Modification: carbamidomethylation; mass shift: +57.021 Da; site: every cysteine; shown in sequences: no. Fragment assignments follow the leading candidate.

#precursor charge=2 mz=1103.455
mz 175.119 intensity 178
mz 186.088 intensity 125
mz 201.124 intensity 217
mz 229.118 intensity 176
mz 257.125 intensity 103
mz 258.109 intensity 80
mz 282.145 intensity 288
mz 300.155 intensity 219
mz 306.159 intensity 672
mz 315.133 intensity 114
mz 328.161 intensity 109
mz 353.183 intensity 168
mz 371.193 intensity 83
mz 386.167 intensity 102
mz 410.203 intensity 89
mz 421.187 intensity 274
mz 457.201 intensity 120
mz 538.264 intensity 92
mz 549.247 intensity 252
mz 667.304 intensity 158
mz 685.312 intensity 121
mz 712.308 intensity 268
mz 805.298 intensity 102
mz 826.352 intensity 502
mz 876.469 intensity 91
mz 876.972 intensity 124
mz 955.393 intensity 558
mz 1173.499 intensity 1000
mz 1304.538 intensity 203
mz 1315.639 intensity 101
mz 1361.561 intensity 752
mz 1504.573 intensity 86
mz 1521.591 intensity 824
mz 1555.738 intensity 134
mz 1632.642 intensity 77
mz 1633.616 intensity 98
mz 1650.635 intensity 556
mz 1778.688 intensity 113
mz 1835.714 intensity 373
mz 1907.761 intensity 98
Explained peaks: y(1) at 175.119, y(2) at 306.159, y(3) at 421.187, y(4) at 549.247, y(5) at 712.308, y(6) at 826.352, y(7) at 955.393, y(9) at 1173.499, y(10) at 1304.538, y(11) at 1361.561, y(12) at 1521.591, y(13) at 1650.635, y(14) at 1778.688, y(15) at 1835.714, b(2) at 229.118, b(3) at 300.155, b(4) at 371.193, b(7) at 685.312, y(12)-17 at 1504.573, y(13)-17 at 1633.616, b(3)-18 at 282.145, b(4)-18 at 353.183, b(5)-18 at 410.203, b(6)-18 at 538.264, b(7)-18 at 667.304, a(2) at 201.124, int. GQ at 186.088, int. AGQ at 257.125, int. QE at 258.109, int. GQE at 315.133, int. AAGQ at 328.161, int. AGQE at 386.167
First choice: EVAAGQECGMAFENYQDMR
Est. probability: 99%
Modified residues: only the fixed ones | Backbone bonds with an ion: 16 of 18 | Stretches of unproven order: E1-V2, A11-F12

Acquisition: The sample was prepared from Methylocystis hydrogenophila. The sample: strain: SC2; material: cells. Protease: trypsin. Which instrument? Q Exactive.